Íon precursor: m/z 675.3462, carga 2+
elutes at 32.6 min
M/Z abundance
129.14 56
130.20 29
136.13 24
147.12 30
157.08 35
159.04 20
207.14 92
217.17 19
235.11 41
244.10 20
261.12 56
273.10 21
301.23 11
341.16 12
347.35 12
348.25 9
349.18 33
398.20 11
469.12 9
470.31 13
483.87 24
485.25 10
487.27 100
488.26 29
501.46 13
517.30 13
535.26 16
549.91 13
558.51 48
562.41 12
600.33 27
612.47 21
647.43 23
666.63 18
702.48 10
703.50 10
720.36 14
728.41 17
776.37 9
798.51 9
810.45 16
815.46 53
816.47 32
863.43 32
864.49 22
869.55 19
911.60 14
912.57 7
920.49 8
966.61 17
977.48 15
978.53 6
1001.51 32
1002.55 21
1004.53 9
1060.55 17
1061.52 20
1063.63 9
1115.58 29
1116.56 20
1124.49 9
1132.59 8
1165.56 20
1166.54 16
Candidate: SFNWSKLPENK
Chance of being right: 99%
Molecular formula: C62H92N16O18
Mass error: +0.2 ppm
Backbone bonds with an ion: 8 of 10
Protein: Disheveled-associated activator of morphogenesis 1 (DAAM1, Q9Y4D1)
Location: 612-622
Organism: Homo sapiens
Neutral mass: 1348.678 Da
Order taken from the database: S1-F2, P8-E9
Peak assignments: 147.12 y1 | 261.12 y2 | 487.27 y4 | 600.33 y5 | 728.41 y6 | 815.46 y7 | 1001.51 y8 | 501.46 y8++ | 1115.58 y9 | 558.51 y9++ | 235.11 b2 | 349.18 b3 | 535.26 b4 | 863.43 b7 | 129.14 y1-H2O | 244.10 y2-NH3 | 217.17 b2-H2O | 517.30 b4-H2O | 207.14 a2 | 1061.52 a9 | 666.63 parent-H2O++ | 159.04 imm W | 488.26 y4 iso1 | 816.47 y7 iso1 | 864.49 b7 iso1 | 1002.55 y8 iso1 | 1116.56 y9 iso1

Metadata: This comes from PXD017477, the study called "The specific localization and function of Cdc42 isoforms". The sample material stems from Homo sapiens. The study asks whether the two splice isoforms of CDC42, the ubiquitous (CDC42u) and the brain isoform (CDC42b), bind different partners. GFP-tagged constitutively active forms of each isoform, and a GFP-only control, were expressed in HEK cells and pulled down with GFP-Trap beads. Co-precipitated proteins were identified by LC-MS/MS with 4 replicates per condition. The sample: strain: HEK; material: cell lysate; extract: GFP-Trap immunoprecipitation, on-bead trypsin/LysC digest; time: 2 days after transfection. The protein sample was treated with trypsin for digestion. Setup: Orbitrap Fusion, HCD. MS2 resolution: low (0.5 m/z tolerance).